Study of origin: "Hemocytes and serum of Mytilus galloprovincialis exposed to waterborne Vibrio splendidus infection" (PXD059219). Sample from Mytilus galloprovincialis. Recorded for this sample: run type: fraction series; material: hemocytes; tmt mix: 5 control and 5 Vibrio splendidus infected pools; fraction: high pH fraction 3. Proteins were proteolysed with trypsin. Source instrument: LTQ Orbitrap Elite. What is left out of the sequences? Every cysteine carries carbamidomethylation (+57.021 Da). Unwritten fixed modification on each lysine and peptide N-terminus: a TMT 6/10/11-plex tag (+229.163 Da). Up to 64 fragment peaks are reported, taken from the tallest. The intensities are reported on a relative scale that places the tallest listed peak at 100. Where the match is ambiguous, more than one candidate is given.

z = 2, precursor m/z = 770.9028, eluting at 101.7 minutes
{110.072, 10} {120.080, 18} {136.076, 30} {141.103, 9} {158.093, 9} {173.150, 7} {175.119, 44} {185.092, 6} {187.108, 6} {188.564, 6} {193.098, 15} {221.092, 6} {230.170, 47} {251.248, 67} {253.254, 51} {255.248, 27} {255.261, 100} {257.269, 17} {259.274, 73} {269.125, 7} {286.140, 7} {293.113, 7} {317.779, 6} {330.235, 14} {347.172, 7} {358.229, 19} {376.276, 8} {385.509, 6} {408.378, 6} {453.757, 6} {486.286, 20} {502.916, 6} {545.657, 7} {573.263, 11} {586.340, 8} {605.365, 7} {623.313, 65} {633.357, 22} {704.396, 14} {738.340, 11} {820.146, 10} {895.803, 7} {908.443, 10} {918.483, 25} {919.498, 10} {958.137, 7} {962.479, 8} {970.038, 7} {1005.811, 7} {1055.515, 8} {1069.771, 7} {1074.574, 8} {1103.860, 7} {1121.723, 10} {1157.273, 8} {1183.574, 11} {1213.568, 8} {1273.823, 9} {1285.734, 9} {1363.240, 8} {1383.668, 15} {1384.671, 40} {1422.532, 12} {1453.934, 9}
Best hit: QQFAVDVGYER (99%)
Modified residues: only the fixed ones
Formula: C66[13C]4H106N17[15N]O21
Error: +1.7 ppm
Share of listed intensity explained: 37%
Bonds covered: 8 of 10
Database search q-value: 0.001
Protein's organism: Mytilus galloprovincialis
Neutral mass: 1539.791 Da
Residues whose order the peaks leave open: V7-G8, Y9-E10
Peak identities:
{110.072, 10}(?) {120.080, 18}(imm. F) {136.076, 30}(imm. Y) {141.103, 9}(?) {158.093, 9}(y1-17) {173.150, 7}(?) {175.119, 44}(y1) {185.092, 6}(?) {187.108, 6}(?) {188.564, 6}(?) {193.098, 15}(?) {221.092, 6}(?) {230.170, 47}(whole tag) {251.248, 67}(?) {253.254, 51}(?) {255.248, 27}(?) {255.261, 100}(?) {257.269, 17}(?) {259.274, 73}(?) {269.125, 7}(?) {286.140, 7}(internal AVD) {293.113, 7}(?) {317.779, 6}(?) {330.235, 14}(a1) {347.172, 7}(internal QFA) {358.229, 19}(b1) {376.276, 8}(?) {385.509, 6}(?) {408.378, 6}(?) {453.757, 6}(?) {486.286, 20}(b2) {502.916, 6}(?) {545.657, 7}(?) {573.263, 11}(?) {586.340, 8}(?) {605.365, 7}(a3) {623.313, 65}(y5) {633.357, 22}(b3) {704.396, 14}(b4) {738.340, 11}(y6) {820.146, 10}(?) {895.803, 7}(?) {908.443, 10}(y8) {918.483, 25}(b6) {919.498, 10}(?) {958.137, 7}(?) {962.479, 8}(?) {970.038, 7}(?) {1005.811, 7}(?) {1055.515, 8}(y9) {1069.771, 7}(?) {1074.574, 8}(b8) {1103.860, 7}(?) {1121.723, 10}(?) {1157.273, 8}(?) {1183.574, 11}(y10) {1213.568, 8}(?) {1273.823, 9}(?) {1285.734, 9}(?) {1363.240, 8}(?) {1383.668, 15}(?) {1384.671, 40}(?) {1422.532, 12}(?) {1453.934, 9}(?)